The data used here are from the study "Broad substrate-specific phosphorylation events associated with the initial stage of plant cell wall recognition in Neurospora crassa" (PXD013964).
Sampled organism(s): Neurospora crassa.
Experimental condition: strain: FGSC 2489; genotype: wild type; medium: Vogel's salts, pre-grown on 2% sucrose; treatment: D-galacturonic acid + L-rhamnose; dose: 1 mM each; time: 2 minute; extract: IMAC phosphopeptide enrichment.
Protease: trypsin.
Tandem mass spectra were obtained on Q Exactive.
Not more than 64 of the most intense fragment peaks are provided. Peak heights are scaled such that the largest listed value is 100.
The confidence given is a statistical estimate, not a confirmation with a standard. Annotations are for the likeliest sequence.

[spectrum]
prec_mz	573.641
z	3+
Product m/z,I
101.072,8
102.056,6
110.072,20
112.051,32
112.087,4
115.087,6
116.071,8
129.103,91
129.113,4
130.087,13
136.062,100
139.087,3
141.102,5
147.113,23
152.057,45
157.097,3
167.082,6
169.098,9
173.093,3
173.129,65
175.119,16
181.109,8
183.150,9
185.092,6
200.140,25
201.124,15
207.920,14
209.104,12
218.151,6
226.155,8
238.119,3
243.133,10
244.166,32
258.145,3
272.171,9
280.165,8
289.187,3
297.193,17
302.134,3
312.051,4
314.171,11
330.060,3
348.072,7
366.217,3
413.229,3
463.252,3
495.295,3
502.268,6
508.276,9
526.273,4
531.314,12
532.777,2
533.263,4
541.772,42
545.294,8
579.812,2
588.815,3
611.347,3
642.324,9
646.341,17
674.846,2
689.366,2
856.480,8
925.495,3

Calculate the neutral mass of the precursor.
In daltons, 1717.901, from (m/z − 1.00728) × 3.

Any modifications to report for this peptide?
Yes, it bears phosphorylation on S8.

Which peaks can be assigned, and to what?
147.113: y1 | 244.166: y2 | 545.294: y5 | 646.341: y6 | 856.480: y8 | 201.124: b2 | 129.103: y1-18 | 130.087: y1-17 | 226.155: y2-18 | 925.495: y9-98 | 463.252: y9-98^2+ | 611.347: y12-98^2+ | 173.129: a2 | 297.193: internal AKP | 302.134: internal TAE | 102.056: E immonium

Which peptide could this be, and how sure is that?
TVAKPAKS[+79.9663]PITAETPK - secure, 99%

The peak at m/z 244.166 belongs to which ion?
That's y2 at m/z 244.166, in other words the last 2 residues (PK), charge 1+.

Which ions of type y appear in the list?
y1, y2, y5, y6 and y8.

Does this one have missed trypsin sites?
1 (after K7).

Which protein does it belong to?
Mucin-7 (NCU02952, Q7SHF2), residues 212 to 227.